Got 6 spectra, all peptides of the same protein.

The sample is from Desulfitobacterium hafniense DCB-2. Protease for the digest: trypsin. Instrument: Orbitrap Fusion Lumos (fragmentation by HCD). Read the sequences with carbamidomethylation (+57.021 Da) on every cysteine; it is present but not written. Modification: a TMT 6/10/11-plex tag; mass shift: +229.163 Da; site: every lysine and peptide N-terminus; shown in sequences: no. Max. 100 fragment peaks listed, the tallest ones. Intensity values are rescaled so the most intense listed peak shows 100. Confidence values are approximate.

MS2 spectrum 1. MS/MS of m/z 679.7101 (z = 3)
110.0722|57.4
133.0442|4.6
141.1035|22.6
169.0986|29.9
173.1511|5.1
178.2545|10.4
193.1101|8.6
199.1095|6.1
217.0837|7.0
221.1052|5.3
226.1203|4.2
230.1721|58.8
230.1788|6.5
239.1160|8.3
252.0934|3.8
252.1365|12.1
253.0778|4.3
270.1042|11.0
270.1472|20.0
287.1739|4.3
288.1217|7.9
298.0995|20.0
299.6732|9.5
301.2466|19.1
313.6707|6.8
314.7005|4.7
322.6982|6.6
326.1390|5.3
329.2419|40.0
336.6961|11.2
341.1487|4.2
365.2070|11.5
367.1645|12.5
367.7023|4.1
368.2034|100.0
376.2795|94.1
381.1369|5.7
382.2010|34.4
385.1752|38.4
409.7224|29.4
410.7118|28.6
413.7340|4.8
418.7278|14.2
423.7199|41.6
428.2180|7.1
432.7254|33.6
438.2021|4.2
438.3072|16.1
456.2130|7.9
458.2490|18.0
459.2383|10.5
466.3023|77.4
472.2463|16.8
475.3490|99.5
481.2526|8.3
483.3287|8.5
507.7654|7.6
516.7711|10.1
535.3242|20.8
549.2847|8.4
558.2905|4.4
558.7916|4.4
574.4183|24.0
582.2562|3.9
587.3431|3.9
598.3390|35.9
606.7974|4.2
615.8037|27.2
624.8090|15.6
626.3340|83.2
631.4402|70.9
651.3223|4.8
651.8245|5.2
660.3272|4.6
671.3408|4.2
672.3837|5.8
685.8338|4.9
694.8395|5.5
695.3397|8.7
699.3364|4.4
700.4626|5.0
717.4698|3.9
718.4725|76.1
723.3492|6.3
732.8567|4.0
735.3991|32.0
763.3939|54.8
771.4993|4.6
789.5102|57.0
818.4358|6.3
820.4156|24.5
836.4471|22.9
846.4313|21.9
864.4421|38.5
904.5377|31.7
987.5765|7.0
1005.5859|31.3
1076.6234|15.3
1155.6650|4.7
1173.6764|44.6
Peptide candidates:
1. VHCHTPATDASGVVK - 0.99
Peak assignments: y1+ = 376.2795, y2+ = 475.3490, y3+ = 574.4183, y4+ = 631.4402, y5+ = 718.4725, y6+ = 789.5102, y7+ = 904.5377, y8+ = 1005.5859, y9+ = 1076.6234, y10+ = 1173.6764, y10++ = 587.3431, b1+ = 329.2419, b2+ = 466.3023, b3+ = 626.3340, b3++ = 313.6707, b4+ = 763.3939, b4++ = 382.2010, b5+ = 864.4421, b5++ = 432.7254, b6++ = 481.2526, b7++ = 516.7711, b9++ = 624.8090, b10++ = 660.3272, y5-H2O+ = 700.4626, y6-H2O+ = 771.4993, y8-H2O+ = 987.5765, y10-H2O+ = 1155.6650, b5-H2O+ = 846.4313, b5-H2O++ = 423.7199, b6-H2O++ = 472.2463, b7-H2O++ = 507.7654, b8-H2O++ = 558.2905, b9-H2O++ = 615.8037, b10-H2O++ = 651.3223, b11-H2O++ = 694.8395, b12-H2O++ = 723.3492, a1+ = 301.2466, a2+ = 438.3072, a3+ = 598.3390, a4+ = 735.3991, a5+ = 836.4471, internal PA-CO = 141.1035, internal PA = 169.0986, internal TP = 199.1095, internal TD = 217.0837, internal HT-H2O = 221.1052, internal HT = 239.1160, internal TPA-H2O = 252.1365, internal HC-CO = 270.1042, internal TPA = 270.1472, internal ATD = 288.1217, internal HC = 298.0995, internal PATD = 385.1752, internal PATDA = 456.2130, H immonium = 110.0722, C(cam) immonium = 133.0442, whole tag = 230.1721, b8-H2O++ isotope = 558.7916, b10-H2O++ isotope = 651.8245, b11-H2O++ isotope = 695.3397

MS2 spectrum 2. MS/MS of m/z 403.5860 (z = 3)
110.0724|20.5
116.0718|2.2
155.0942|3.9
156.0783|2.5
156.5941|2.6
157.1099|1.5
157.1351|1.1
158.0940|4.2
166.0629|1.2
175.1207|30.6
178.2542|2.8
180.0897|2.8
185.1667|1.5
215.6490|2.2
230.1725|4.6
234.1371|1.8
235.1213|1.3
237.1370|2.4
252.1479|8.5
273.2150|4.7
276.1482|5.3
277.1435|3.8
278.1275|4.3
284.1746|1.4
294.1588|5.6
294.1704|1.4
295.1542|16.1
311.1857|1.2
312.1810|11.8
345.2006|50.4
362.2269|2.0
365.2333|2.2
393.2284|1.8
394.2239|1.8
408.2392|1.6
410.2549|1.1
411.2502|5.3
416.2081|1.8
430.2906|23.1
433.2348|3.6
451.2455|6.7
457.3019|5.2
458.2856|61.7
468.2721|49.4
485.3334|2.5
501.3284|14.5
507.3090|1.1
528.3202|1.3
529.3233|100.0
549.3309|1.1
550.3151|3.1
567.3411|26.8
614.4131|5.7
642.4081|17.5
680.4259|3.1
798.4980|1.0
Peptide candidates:
1. DIAIVGVHR - 0.99
Peak assignments: y1+ = 175.1207, y2+ = 312.1810, y2++ = 156.5941, y3+ = 411.2502, y4+ = 468.2721, y5+ = 567.3411, y5++ = 284.1746, y6+ = 680.4259, b1+ = 345.2006, b2+ = 458.2856, b3+ = 529.3233, b4+ = 642.4081, b6+ = 798.4980, y1-H2O+ = 157.1099, y1-NH3+ = 158.0940, y2-H2O+ = 294.1704, y2-NH3+ = 295.1542, y3-NH3+ = 394.2239, y4-NH3+ = 451.2455, y5-NH3+ = 550.3151, a2+ = 430.2906, a3+ = 501.3284, a4+ = 614.4131, internal VH = 237.1370, internal GVH = 294.1588, internal VGVH = 393.2284, H immonium = 110.0724, whole tag = 230.1725

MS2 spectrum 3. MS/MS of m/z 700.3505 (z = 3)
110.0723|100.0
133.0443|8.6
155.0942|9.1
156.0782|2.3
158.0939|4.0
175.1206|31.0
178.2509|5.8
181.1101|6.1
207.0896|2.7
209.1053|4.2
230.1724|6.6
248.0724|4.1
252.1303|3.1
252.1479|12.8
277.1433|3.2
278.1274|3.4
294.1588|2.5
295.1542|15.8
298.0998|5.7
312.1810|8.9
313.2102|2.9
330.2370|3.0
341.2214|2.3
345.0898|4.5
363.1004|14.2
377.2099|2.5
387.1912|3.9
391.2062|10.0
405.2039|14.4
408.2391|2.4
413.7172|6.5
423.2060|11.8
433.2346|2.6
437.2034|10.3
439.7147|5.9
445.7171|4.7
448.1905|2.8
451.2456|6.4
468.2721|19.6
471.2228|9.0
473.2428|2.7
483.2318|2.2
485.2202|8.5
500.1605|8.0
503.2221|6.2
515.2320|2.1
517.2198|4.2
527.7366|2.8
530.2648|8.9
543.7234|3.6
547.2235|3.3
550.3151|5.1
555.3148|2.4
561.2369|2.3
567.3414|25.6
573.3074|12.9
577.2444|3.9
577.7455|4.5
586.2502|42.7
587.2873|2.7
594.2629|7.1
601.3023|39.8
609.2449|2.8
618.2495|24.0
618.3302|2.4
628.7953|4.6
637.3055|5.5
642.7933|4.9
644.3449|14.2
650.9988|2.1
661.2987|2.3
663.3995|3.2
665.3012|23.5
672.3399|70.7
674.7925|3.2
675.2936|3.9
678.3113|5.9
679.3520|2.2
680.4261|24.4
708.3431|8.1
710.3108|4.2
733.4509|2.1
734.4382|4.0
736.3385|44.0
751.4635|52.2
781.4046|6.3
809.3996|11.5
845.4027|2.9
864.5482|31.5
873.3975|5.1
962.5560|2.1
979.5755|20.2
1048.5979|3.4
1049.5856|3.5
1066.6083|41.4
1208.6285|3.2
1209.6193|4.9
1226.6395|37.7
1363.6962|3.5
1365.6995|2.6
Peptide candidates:
1. M(ox)CGAAHCSDIAIVGVHR - 0.99
Peak assignments: y1+ = 175.1206, y2+ = 312.1810, y4+ = 468.2721, y5+ = 567.3414, y6+ = 680.4261, y7+ = 751.4635, y8+ = 864.5482, y9+ = 979.5755, y10+ = 1066.6083, y11+ = 1226.6395, y12+ = 1363.6962, b1+ = 377.2099, b3+ = 594.2629, b4+ = 665.3012, b5+ = 736.3385, b6+ = 873.3975, b6++ = 437.2034, b7++ = 517.2198, b9++ = 618.2495, b10++ = 674.7925, b11++ = 710.3108, y1-NH3+ = 158.0939, y2-NH3+ = 295.1542, y4-NH3+ = 451.2456, y5-NH3+ = 550.3151, y6-NH3+ = 663.3995, y7-NH3+ = 734.4382, y9-NH3+ = 962.5560, y10-H2O+ = 1048.5979, y10-NH3+ = 1049.5856, y11-H2O+ = 1208.6285, y11-NH3+ = 1209.6193, b2-CH4SO+ = 473.2428, b3-CH4SO+ = 530.2648, b4-CH4SO+ = 601.3023, b5-CH4SO+ = 672.3399, b6-CH4SO+ = 809.3996, b9-H2O++ = 609.2449, a4+ = 637.3055, a5+ = 708.3431, a6+ = 845.4027, internal AH-CO = 181.1101, internal AH = 209.1053, internal CS = 248.0724, internal GVH = 294.1588, internal HC = 298.0998, internal AIVG = 341.2214, internal CSD-H2O = 345.0898, internal CSD = 363.1004, internal SDIA = 387.1912, internal HCSD = 500.1605, H immonium = 110.0723, C(cam) immonium = 133.0443, whole tag = 230.1724, b10++ isotope = 675.2936

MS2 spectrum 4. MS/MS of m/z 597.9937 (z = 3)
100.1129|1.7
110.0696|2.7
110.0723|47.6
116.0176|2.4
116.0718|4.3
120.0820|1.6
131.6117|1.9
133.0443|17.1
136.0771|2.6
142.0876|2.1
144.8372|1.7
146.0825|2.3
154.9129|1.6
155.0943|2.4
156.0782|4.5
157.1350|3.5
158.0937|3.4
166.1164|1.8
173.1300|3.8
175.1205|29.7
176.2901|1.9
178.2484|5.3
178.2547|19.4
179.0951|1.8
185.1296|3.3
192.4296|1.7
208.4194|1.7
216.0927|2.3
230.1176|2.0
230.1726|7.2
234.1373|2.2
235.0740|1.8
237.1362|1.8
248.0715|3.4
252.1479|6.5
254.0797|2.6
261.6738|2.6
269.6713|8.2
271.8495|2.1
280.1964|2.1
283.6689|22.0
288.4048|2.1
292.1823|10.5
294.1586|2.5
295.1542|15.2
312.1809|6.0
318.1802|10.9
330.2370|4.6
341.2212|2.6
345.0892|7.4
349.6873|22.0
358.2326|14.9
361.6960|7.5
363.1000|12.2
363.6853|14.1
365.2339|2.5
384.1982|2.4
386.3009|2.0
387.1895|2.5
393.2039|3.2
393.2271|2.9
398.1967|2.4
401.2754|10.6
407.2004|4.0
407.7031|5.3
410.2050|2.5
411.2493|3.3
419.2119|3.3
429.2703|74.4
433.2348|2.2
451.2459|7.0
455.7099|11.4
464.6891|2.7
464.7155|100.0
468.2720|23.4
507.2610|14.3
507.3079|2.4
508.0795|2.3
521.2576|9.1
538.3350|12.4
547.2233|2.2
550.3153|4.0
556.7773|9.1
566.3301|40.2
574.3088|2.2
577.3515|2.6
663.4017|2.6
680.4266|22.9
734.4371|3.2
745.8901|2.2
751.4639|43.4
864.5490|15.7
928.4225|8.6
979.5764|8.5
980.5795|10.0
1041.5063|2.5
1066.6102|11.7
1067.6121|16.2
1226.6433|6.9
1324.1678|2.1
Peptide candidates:
1. GAAHCSDIAIVGVHR - 0.99
Peak assignments: y1+ = 175.1205, y2+ = 312.1809, y3+ = 411.2493, y4+ = 468.2720, y6+ = 680.4266, y7+ = 751.4639, y8+ = 864.5490, y9+ = 979.5764, y10+ = 1066.6102, y11+ = 1226.6433, b2+ = 358.2326, b3+ = 429.2703, b4+ = 566.3301, b4++ = 283.6689, b5++ = 363.6853, b6++ = 407.2004, b7+ = 928.4225, b7++ = 464.7155, b8+ = 1041.5063, b8++ = 521.2576, b9++ = 556.7773, y1-NH3+ = 158.0937, y2-NH3+ = 295.1542, y4-NH3+ = 451.2459, y5-NH3+ = 550.3153, y6-NH3+ = 663.4017, y7-NH3+ = 734.4371, b6-H2O++ = 398.1967, b7-H2O++ = 455.7099, a2+ = 330.2370, a3+ = 401.2754, a4+ = 538.3350, internal IA-CO = 157.1350, internal IA = 185.1296, internal VH = 237.1362, internal CS = 248.0715, internal GVH = 294.1586, internal AIVG = 341.2212, internal CSD-H2O = 345.0892, internal CSD = 363.1000, internal SDIA = 387.1895, internal VGVH = 393.2271, H immonium = 110.0723, C(cam) immonium = 133.0443, whole tag = 230.1726, y9+ isotope = 980.5795

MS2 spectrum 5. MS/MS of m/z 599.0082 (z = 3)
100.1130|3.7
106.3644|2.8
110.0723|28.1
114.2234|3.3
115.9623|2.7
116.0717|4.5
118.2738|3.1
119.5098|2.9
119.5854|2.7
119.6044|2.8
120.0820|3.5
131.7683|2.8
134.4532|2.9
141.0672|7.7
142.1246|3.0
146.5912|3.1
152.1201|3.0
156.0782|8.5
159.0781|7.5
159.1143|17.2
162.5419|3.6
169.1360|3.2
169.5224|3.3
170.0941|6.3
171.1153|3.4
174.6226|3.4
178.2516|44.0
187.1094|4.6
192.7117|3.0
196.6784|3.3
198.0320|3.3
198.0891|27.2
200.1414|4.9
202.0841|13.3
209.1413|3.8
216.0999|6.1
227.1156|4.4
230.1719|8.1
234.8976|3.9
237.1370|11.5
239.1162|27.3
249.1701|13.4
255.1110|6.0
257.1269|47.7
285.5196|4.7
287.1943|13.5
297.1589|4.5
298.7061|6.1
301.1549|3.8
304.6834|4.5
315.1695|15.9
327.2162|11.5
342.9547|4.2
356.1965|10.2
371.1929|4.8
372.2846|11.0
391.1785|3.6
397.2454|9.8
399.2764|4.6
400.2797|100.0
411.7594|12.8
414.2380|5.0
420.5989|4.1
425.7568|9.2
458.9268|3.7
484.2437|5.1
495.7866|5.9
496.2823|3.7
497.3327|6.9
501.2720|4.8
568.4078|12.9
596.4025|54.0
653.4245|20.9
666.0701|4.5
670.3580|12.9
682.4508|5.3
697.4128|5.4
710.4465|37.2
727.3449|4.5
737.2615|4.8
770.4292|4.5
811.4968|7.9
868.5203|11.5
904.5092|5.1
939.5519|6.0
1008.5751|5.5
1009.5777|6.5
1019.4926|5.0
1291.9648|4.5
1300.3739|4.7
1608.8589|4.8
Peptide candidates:
1. GLPVGGTGASVSNIVHT - 0.99
Peak assignments: y2+ = 257.1269, y3+ = 356.1965, y6+ = 670.3580, b1+ = 287.1943, b2+ = 400.2797, b3+ = 497.3327, b4+ = 596.4025, b5+ = 653.4245, b6+ = 710.4465, b7+ = 811.4968, b8+ = 868.5203, b9+ = 939.5519, y2-H2O+ = 239.1162, b10-H2O+ = 1008.5751, a2+ = 372.2846, a4+ = 568.4078, a6+ = 682.4508, internal GT-H2O = 141.0672, internal GT = 159.0781, internal SV-CO = 159.1143, internal SV = 187.1094, internal GGT-H2O = 198.0891, internal SN = 202.0841, internal VH-CO = 209.1413, internal GGT = 216.0999, internal VH = 237.1370, internal SNI-H2O = 297.1589, internal VSN = 301.1549, internal SNI = 315.1695, internal VSNI = 414.2380, H immonium = 110.0723, whole tag = 230.1719, b10-H2O+ isotope = 1009.5777

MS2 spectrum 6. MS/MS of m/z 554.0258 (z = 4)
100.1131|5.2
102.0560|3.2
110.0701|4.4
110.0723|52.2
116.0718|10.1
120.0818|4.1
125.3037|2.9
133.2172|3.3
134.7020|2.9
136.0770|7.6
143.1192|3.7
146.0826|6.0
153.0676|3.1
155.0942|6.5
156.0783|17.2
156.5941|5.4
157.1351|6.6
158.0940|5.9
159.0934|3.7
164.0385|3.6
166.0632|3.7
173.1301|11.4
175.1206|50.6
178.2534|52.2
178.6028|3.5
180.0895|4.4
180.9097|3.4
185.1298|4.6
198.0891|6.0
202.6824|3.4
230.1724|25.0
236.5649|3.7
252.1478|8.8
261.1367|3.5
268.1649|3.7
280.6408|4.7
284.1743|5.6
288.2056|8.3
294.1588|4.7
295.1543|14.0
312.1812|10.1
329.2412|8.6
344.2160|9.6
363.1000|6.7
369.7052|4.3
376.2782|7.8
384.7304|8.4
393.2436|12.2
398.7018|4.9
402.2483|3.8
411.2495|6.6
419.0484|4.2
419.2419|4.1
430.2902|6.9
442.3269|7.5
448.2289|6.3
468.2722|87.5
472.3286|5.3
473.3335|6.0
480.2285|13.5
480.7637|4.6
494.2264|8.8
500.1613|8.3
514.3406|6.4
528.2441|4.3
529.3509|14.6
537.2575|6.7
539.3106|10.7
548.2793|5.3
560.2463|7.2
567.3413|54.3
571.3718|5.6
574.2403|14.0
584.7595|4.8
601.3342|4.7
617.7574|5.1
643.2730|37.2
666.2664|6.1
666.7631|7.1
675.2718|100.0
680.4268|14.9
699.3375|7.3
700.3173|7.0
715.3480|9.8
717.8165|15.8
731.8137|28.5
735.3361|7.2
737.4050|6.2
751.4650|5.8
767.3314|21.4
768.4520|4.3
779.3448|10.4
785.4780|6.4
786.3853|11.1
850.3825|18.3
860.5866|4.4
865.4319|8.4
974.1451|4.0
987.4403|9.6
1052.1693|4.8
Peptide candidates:
1. NM(ox)CGAAHCSDIAIVGVHR - 0.99
Peak assignments: y1+ = 175.1206, y2+ = 312.1812, y2++ = 156.5941, y3+ = 411.2495, y4+ = 468.2722, y5+ = 567.3413, y5++ = 284.1743, y6+ = 680.4268, y7+ = 751.4650, b1+ = 344.2160, b5+ = 779.3448, b6+ = 850.3825, b7+ = 987.4403, b7++ = 494.2264, b8++ = 574.2403, b9++ = 617.7574, b10++ = 675.2718, b11++ = 731.8137, b12++ = 767.3314, y1-NH3+ = 158.0940, y2-NH3+ = 295.1543, b5-CH4SO+ = 715.3480, b6-CH4SO+ = 786.3853, b10-H2O++ = 666.2664, b10-NH3++ = 666.7631, internal IA-CO = 157.1351, internal IA = 185.1298, internal GVH = 294.1588, internal CSD = 363.1000, internal HCSD = 500.1613, H immonium = 110.0723, whole tag = 230.1724

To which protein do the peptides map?
Sulfite reductase, dissimilatory-type beta subunit (Dhaf_0253, B8G0Q2).

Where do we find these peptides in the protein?
GLPVGGTGASVSNIVHT (107-123), VHCHTPATDASGVVK (127-141), NMCGAAHCSDIAIVGVHR (169-186), MCGAAHCSDIAIVGVHR (170-186), GAAHCSDIAIVGVHR (172-186), DIAIVGVHR (178-186).

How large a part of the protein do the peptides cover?
The sequence coverage is 50 of 352 residues, equal to 14%.